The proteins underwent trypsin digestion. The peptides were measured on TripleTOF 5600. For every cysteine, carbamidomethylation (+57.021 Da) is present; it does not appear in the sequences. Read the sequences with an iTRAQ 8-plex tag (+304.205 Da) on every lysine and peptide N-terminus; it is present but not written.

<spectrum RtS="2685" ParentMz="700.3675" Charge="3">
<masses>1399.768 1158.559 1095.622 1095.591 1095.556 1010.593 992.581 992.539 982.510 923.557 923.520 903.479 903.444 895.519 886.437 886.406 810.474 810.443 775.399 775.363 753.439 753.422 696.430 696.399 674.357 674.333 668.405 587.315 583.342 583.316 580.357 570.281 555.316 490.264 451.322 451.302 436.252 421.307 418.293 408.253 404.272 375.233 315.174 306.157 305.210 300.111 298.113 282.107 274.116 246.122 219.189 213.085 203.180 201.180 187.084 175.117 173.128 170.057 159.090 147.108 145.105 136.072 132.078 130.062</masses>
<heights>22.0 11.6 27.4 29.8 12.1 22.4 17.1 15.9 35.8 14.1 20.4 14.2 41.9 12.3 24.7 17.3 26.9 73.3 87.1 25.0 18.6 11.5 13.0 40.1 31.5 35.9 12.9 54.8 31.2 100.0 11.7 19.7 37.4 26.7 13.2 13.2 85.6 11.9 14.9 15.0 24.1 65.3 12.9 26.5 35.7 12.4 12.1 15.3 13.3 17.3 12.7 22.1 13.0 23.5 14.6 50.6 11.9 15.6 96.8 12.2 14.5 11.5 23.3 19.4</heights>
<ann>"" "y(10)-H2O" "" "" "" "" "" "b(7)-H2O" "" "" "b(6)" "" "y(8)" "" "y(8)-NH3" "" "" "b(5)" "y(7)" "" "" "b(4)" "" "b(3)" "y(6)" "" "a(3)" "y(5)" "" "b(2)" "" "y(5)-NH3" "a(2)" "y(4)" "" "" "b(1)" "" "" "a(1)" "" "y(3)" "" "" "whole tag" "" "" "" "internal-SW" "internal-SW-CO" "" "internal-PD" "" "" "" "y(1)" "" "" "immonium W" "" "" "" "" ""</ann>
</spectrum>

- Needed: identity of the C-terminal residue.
  Arginine (R)

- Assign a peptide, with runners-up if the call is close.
  MFIGGLSWQTSPDSLR
Reliability: 99%

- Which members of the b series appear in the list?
  b1, b2, b3, b4, b5 and b6.

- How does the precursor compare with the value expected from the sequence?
  Taking 700.3681 as the calculated m/z, the error equals -0.8 ppm.